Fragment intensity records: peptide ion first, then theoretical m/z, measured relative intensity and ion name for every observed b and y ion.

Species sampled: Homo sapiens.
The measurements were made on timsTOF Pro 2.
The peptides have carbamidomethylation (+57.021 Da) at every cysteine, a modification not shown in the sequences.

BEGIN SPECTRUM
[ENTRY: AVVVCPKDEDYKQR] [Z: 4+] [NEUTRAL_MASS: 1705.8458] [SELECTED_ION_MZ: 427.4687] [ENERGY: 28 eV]
# m/z,norm. int.,label
297.672,0.37,y_4 2+
303.178,0.46,y_2
431.272,0.86,y_3
477.220,0.40,y_7 2+
541.267,0.43,y_8 2+
589.794,0.58,y_9 2+
594.336,1.00,y_4
638.798,0.54,b_11 2+
669.809,0.38,y_10 2+
709.363,0.28,y_5
719.343,0.29,y_11 2+
838.405,0.40,y_6
953.432,0.50,y_7
1081.527,0.24,y_8
1178.580,0.15,y_9
1338.611,0.19,y_10
END SPECTRUM

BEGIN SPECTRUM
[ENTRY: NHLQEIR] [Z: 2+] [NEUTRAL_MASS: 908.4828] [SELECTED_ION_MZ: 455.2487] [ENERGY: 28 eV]
# m/z,norm. int.,label
252.109,0.40,b_2
288.203,0.41,y_2
365.193,0.20,b_3
417.246,0.65,y_3
493.252,0.42,b_4
545.304,0.86,y_4
622.294,0.12,b_5
658.388,1.00,y_5
735.378,0.11,b_6
795.447,0.22,y_6
END SPECTRUM

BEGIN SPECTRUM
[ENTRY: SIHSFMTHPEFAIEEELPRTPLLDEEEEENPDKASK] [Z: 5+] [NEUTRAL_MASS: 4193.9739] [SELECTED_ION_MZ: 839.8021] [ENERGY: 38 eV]
# m/z,norm. int.,label
234.145,0.56,y_2
338.182,0.32,b_3
425.214,0.73,b_4
433.277,0.35,y_4
471.219,0.44,b_8 2+
548.304,0.37,y_5
572.283,0.15,b_5
584.266,0.50,b_10 2+
638.289,0.13,y_11 2+
645.357,0.94,y_6
657.800,0.57,b_11 2+
693.319,0.55,b_12 2+
702.810,0.53,y_12 2+
703.323,0.28,b_6
749.861,0.56,b_13 2+
759.400,0.36,y_7
804.371,0.23,b_7
814.382,0.57,b_14 2+
878.904,0.48,b_15 2+
888.442,0.66,y_8
921.934,0.30,y_16 2+
941.430,0.50,b_8
943.425,0.45,b_16 2+
999.967,1.00,b_17 2+
1017.485,0.43,y_9
1038.483,0.35,b_9
1099.035,0.27,y_19 2+
1146.527,0.36,y_10
1167.525,0.18,b_10
1177.068,0.76,b_20 2+
1282.136,0.33,b_22 2+
1396.192,0.26,b_24 2+
1404.613,0.07,y_12
END SPECTRUM

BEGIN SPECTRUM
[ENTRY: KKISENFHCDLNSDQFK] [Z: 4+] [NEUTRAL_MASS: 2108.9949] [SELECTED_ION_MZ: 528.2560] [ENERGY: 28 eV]
# m/z,norm. int.,label
294.181,0.33,y_2
370.281,0.40,b_3
422.240,0.21,y_3
457.313,0.30,b_4
492.767,0.19,b_8 2+
537.267,0.34,y_4
624.299,0.22,y_5
630.296,1.00,b_10 2+
632.275,0.28,y_10 2+
686.838,0.26,b_11 2+
738.342,0.28,y_6
743.859,0.35,b_12 2+
847.467,0.28,b_7
851.426,0.11,y_7
END SPECTRUM

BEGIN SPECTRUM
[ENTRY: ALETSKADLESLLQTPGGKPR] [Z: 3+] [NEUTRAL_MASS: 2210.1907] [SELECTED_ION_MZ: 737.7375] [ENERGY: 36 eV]
# m/z,norm. int.,label
272.172,0.23,y_2
306.185,0.52,y_6 2+
314.171,0.24,b_3
356.709,0.45,y_7 2+
400.267,0.33,y_3
420.738,0.26,y_8 2+
457.288,0.17,y_4
465.251,0.20,b_9 2+
477.280,0.48,y_9 2+
502.251,0.22,b_5
514.310,0.40,y_5
529.772,0.47,b_10 2+
533.822,0.43,y_10 2+
573.288,0.29,b_11 2+
577.338,0.21,y_11 2+
611.362,1.00,y_6
629.830,0.23,b_12 2+
686.372,0.47,b_13 2+
698.401,0.18,y_13 2+
701.383,0.21,b_7
712.410,0.78,y_7
750.401,0.29,b_14 2+
755.915,0.22,y_14 2+
791.433,0.17,y_15 2+
800.925,0.25,b_15 2+
816.410,0.27,b_8
840.469,0.59,y_8
855.481,0.51,y_16 2+
898.997,0.54,y_17 2+
929.494,0.21,b_9
949.521,0.25,y_18 2+
953.553,0.47,y_9
1014.042,0.22,y_19 2+
1058.536,0.13,b_10
1066.637,0.28,y_10
1070.584,0.04,y_20 2+
1145.568,0.21,b_11
1153.669,0.31,y_11
1258.652,0.11,b_12
1282.711,0.16,y_12
1371.737,0.24,b_13
1395.795,0.16,y_13
1510.822,0.07,y_14
END SPECTRUM

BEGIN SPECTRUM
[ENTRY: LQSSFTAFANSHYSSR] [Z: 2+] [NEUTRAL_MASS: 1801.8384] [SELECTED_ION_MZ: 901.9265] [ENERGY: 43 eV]
# m/z,norm. int.,label
242.150,1.00,b_2
262.151,0.38,y_2
329.182,0.41,b_3
349.183,0.76,y_3
416.214,0.28,b_4
512.246,0.77,y_4
563.282,0.30,b_5
649.305,0.18,y_5
664.330,0.31,b_6
735.367,0.38,b_7
736.337,0.92,y_6
850.380,0.72,y_7
882.436,0.09,b_8
921.417,0.95,y_8
953.473,0.26,b_9
1068.486,0.80,y_9
1139.523,0.49,y_10
1154.548,0.23,b_11
1240.571,0.85,y_11
1291.607,0.13,b_12
1387.639,0.49,y_12
1454.670,0.23,b_13
1474.671,0.30,y_13
1561.703,0.24,y_14
1628.734,0.16,b_15
END SPECTRUM

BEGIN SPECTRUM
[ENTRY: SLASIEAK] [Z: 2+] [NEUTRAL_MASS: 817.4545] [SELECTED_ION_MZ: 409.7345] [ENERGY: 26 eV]
# m/z,norm. int.,label
218.150,0.06,y_2
272.160,0.07,b_3
347.193,0.19,y_3
359.193,0.08,b_4
460.277,0.12,y_4
547.309,0.32,y_5
601.319,0.08,b_6
618.346,1.00,y_6
731.430,0.06,y_7
END SPECTRUM

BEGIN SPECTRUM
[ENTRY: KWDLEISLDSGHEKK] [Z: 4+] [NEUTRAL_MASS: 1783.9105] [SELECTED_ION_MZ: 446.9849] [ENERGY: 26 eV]
# m/z,norm. int.,label
271.158,0.02,y_4 2+
275.208,0.21,y_2
299.669,0.14,y_5 2+
315.182,0.31,b_2
343.185,0.36,y_6 2+
400.698,0.20,y_7 2+
404.250,0.22,y_3
430.208,0.50,b_3
436.729,0.16,b_7 2+
457.241,0.60,y_8 2+
500.757,0.21,y_9 2+
541.309,0.24,y_4
543.293,0.78,b_4
557.299,0.16,y_10 2+
594.301,0.13,b_10 2+
598.331,1.00,y_5
672.335,0.62,b_5
685.363,0.47,y_6
691.341,0.10,b_12 2+
785.419,0.29,b_6
800.390,0.77,y_7
872.451,0.09,b_7
913.474,0.11,y_8
1000.506,0.07,y_9
END SPECTRUM

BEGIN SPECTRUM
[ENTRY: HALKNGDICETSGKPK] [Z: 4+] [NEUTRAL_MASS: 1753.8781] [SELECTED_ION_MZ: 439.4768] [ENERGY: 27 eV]
# m/z,norm. int.,label
244.166,0.34,y_2
311.177,0.36,b_6 2+
322.187,0.42,b_3
368.690,1.00,b_7 2+
372.261,0.23,y_3
425.233,0.32,b_8 2+
516.314,0.59,y_5
564.325,0.10,b_5
617.362,0.49,y_6
621.347,0.29,b_6
736.374,0.29,b_7
849.458,0.24,b_8
END SPECTRUM

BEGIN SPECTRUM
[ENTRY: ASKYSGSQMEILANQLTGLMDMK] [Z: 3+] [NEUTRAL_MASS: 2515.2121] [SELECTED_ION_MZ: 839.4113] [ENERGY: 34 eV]
# m/z,norm. int.,label
393.180,0.16,y_3
405.193,0.24,b_8 2+
518.762,0.03,y_9 2+
524.221,0.12,y_4
535.235,0.20,b_10 2+
537.267,0.10,b_5
575.783,0.30,y_10 2+
591.777,0.42,b_11 2+
594.288,0.14,b_6
611.302,0.39,y_11 2+
637.305,0.28,y_5
648.319,0.31,b_12 2+
667.844,0.16,y_12 2+
681.320,0.14,b_7
683.837,0.14,b_13 2+
694.326,0.38,y_6
740.859,0.46,b_14 2+
795.374,1.00,y_7
804.888,0.18,b_15 2+
809.379,0.22,b_8
854.428,0.11,y_15 2+
861.430,0.20,b_16 2+
908.458,0.39,y_8
911.954,0.07,b_17 2+
940.419,0.03,b_9
997.007,0.14,b_19 2+
1036.517,0.27,y_9
1062.527,0.19,b_20 2+
1069.462,0.34,b_10
1115.531,0.07,y_20 2+
1150.559,0.03,y_10
1182.546,0.19,b_11
1185.561,0.13,b_22 2+
1221.597,0.03,y_11
1295.630,0.24,b_12
1334.681,0.18,y_12
1366.667,0.11,b_13
END SPECTRUM

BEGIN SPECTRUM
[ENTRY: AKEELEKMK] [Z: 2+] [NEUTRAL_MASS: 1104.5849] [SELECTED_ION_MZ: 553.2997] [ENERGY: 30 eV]
# m/z,norm. int.,label
329.182,0.41,b_3
406.248,1.00,y_3
458.225,0.48,b_4
535.291,0.38,y_4
571.309,0.48,b_5
648.375,0.59,y_5
700.351,0.21,b_6
777.417,0.39,y_6
828.446,0.42,b_7
906.460,0.56,y_7
END SPECTRUM

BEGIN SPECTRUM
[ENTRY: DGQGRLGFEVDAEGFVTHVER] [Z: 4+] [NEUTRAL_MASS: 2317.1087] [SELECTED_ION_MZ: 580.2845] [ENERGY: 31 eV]
# m/z,norm. int.,label
304.162,0.54,y_2
321.172,0.56,y_5 2+
403.230,0.46,y_3
416.209,0.33,b_8 2+
444.240,0.77,y_7 2+
540.289,0.37,y_4
630.304,0.46,y_11 2+
641.337,1.00,y_5
684.342,0.53,b_7
740.405,0.28,y_6
831.411,0.22,b_8
846.405,0.26,y_15 2+
887.473,0.54,y_7
944.495,0.25,y_8
960.453,0.25,b_9
1059.522,0.53,b_10
1073.537,0.78,y_9
END SPECTRUM

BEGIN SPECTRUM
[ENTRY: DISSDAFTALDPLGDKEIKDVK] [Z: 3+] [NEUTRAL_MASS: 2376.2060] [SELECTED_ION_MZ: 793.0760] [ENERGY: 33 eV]
# m/z,norm. int.,label
316.150,0.55,b_3
516.290,0.86,y_9 2+
518.209,0.36,b_5
589.246,0.38,b_6
602.387,0.28,y_5
621.359,0.55,y_11 2+
678.872,0.48,y_12 2+
735.414,0.57,y_13 2+
736.315,0.28,b_7
770.933,0.83,y_14 2+
821.457,0.57,y_15 2+
859.525,0.13,y_7
894.991,0.36,y_16 2+
930.509,0.57,y_17 2+
988.023,1.00,y_18 2+
1021.484,0.20,b_10
1031.539,0.52,y_19 2+
1066.523,0.28,b_20 2+
1075.055,0.68,y_20 2+
1131.597,0.39,y_21 2+
1144.657,0.32,y_10
END SPECTRUM